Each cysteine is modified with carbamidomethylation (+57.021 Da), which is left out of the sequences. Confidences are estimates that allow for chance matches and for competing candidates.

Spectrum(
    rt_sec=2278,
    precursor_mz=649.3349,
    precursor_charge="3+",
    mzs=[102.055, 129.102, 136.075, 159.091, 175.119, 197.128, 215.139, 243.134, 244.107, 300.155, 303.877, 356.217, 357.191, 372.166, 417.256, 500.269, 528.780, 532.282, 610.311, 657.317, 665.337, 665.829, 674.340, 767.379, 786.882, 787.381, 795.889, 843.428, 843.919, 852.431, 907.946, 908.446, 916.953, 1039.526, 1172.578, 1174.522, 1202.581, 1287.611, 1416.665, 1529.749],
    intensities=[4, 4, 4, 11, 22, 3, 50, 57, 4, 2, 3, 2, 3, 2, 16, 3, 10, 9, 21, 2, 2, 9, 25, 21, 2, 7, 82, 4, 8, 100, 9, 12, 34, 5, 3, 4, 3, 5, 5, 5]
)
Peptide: IELGWQYGPVRDDNKR
How sure: high
Modified residues: none
Molecular formula: C86H132N26O26
Share of listed intensity explained: 95%
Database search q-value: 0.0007
From protein: Ryanodine receptor 2 (RYR2, Q92736)
Protein's organism: Homo sapiens
Precursor neutral mass: 1944.983 Da
Order not shown by the fragments: P9-D12, N14-K15
Annotated peaks: 102.055: immonium E; 136.075: immonium Y; 159.091: immonium W; 175.119: y1; 197.128: internal PV; 215.139: a2; 243.134: b2; 244.107: internal GW; 300.155: internal ELG; 356.217: b3; 357.191: internal LGW; 372.166: internal GWQ; 417.256: y3; 500.269: y8^2; 528.780: y9^2; 532.282: y4; 610.311: y10^2; 665.337: y11-18^2; 665.829: y11-17^2; 674.340: y11^2; 767.379: y12^2; 786.882: y13-18^2; 787.381: y13-17^2; 795.889: y13^2; 843.428: y14-18^2; 843.919: y14-17^2; 852.431: y14^2; 907.946: y15-18^2; 908.446: y15-17^2; 916.953: y15^2; 1039.526: y9-17; 1202.581: y10-17

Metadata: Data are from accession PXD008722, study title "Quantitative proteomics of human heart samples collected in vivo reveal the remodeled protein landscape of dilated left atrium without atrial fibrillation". In terms of species, the sample is from Homo sapiens. Conditions of this sample: material: right atrium biopsy; clinical group: mitral valve regurgitation; fraction: 1. Digestion was done with trypsin. Peptides were fragmented with HCD and the spectra were recorded on Q Exactive.